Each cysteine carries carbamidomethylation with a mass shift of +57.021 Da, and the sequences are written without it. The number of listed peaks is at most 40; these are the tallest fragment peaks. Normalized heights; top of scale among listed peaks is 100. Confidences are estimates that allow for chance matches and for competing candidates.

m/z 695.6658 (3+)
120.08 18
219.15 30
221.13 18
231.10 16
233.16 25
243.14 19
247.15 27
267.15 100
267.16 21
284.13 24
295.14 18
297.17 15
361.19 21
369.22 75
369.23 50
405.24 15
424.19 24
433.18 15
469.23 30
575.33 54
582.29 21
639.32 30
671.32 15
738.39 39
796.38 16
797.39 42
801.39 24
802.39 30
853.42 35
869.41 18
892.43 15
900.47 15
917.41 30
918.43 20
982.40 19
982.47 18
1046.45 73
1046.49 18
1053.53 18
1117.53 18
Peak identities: 369.22 [y3], 801.39 [y7], 1117.53 [y10], 869.41 [b7], 1053.53 [y10-CH4SO], 900.47 [y8]
Proposed peptide: YETNLTFVGCVGM[Oxidation]LDPPR
Chance of being right: 90%
Molecular formula: C91H141N23O29S2 | Monoisotopic mass: 2083.9707 Da | Explained intensity: 15% | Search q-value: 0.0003 | Neutral mass: 2083.976 Da | Order not shown by the fragments: Y1-F7, G9-C10, G12-D15, P16-R18

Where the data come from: The biological material was derived from Mus musculus. Cardiac mitochondrial fractions; SDS-PAGE lanes cut into 7 sections, in-gel trypsin digestion; nano-LC (ChromeXP C18 chip, trap and elute, 40 min gradient) coupled to TripleTOF 5600+ via nano-ESI, duplicate injections. Conditions of this sample: run type: fraction series; material: cardiac mitochondria; extract: SDS-PAGE in-gel tryptic digest. The digestion used trypsin. MS/MS acquired on TripleTOF 5600.